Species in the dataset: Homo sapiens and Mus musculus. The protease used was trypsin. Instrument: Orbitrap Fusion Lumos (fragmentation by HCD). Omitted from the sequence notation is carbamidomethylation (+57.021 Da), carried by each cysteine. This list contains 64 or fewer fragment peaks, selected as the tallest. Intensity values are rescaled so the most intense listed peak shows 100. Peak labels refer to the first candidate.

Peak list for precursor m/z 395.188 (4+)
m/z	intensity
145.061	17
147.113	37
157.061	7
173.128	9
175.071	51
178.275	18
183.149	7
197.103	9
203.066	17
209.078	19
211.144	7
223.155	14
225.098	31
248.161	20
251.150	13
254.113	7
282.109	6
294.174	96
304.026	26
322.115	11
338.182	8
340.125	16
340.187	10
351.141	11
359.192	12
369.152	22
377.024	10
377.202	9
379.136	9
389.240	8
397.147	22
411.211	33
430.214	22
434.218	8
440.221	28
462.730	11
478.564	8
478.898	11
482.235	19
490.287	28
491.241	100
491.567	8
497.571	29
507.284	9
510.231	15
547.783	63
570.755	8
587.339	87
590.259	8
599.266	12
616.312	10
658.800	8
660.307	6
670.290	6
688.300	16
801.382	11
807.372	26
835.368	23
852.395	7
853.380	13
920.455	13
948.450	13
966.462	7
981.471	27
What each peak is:
m/z 147.113: y1+ +K
m/z 434.218: y8++
m/z 462.730: y9++ +G
m/z 981.471: y10+ +G
m/z 491.241: y10++
m/z 547.783: y11++ +L
m/z 616.312: y12++ +H
m/z 411.211: y12+++
m/z 440.221: y13+++ +S
m/z 478.564: y14+++ +D
m/z 497.571: y15+++ +G
m/z 145.061: b2+ +SG
m/z 570.755: b12++
m/z 599.266: b13++ +G
m/z 482.235: y10-H2O++
m/z 590.259: b13-H2O++
m/z 322.115: internal DSH-H2O
m/z 338.182: internal SHL
m/z 340.125: internal DSH
m/z 397.147: internal GDSH
m/z 478.898: y14+++ iso1
Peptide matches:
#1 SGDSHLGGGSREGSFK, 0.99
Chemical formula: C64H100N22O25 | Explained intensity: 39% | Bonds covered: 11 of 15 | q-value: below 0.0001 | Protein's organism: Homo sapiens | Residues the ladder does not order: G9-E12, S14-F15